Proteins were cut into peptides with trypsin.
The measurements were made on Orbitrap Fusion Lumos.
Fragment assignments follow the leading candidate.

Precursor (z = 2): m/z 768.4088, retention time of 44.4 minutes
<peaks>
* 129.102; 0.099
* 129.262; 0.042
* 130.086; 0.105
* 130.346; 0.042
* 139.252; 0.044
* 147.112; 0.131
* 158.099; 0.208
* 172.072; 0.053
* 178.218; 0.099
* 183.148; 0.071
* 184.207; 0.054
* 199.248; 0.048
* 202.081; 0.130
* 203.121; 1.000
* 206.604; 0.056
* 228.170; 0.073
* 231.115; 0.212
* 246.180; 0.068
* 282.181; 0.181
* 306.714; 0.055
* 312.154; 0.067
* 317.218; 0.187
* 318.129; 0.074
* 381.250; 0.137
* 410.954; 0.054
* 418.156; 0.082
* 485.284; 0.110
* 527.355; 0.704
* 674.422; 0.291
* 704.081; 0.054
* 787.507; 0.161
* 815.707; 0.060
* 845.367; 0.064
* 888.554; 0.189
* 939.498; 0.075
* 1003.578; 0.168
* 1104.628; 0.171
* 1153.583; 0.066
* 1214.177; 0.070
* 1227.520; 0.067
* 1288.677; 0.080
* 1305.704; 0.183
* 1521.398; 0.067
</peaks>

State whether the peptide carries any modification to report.
None.

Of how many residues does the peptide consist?
14 residues in total.

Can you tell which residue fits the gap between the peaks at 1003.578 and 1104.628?
The interval measures 101.050 and matches threonine (T), residue mass 101.048.

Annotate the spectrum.
| m/z | ion |
|---|---|
| 147.112 | y1 +K |
| 246.180 | y2 +V |
| 317.218 | y3 +A |
| 527.355 | y5 +PI |
| 674.422 | y6 +F |
| 787.507 | y7 +L |
| 888.554 | y8 +T |
| 1003.578 | y9 +D |
| 1104.628 | y10 +T |
| 1305.704 | y12 +SN |
| 231.115 | b2 +MV |
| 129.102 | y1-H2O |
| 130.086 | y1-NH3 |
| 228.170 | y2-H2O |
| 1288.677 | y12-NH3 |
| 845.367 | b8-NH3 |
| 203.121 | a2 |
| 202.081 | SN internal |
| 282.181 | PIA internal |
| 318.129 | TDT internal |
| 381.250 | PIAV internal |
| 418.156 | SNTD internal |

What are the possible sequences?
MVSNTDTLFPIAVK [99%]

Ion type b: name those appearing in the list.
b2.

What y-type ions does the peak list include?
y1, y2, y3, y5, y6, y7, y8, y9, y10 and y12.

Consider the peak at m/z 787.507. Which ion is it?
The ion y7 gives the peak at m/z 787.507; it corresponds to the last 7 residues (LFPIAVK), charge 1+.

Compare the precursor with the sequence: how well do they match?
The deviation from the calculated m/z of 768.4105 is -2.3 ppm.